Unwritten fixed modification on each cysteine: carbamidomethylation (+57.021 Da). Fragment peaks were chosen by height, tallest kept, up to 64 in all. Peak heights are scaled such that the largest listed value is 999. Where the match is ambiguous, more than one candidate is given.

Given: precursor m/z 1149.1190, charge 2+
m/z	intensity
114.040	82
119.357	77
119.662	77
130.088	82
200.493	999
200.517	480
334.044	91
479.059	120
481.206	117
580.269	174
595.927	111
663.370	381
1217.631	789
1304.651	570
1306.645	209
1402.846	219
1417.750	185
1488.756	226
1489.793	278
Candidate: ITGPNQVVALSPDGSVVSTINTK 60% or something else 40%
Fragment assignments: 663.370: y(6), 1217.631: y(12), 1304.651: y(13), 1417.750: y(14), 130.088: y(1)-NH3

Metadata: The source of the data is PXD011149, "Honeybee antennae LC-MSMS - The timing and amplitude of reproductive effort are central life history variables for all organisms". Sample species: Apis mellifera. The study asks why honey bees selected for royal jelly production raise far more queens, focusing on sensory differences in nurse bees. Antennal proteomes of nurse bees from unselected Italian bees and royal jelly bees (3 colonies each) were compared by label-free quantification. enzyme=trypsin. Mass spectrometer: Q Exactive.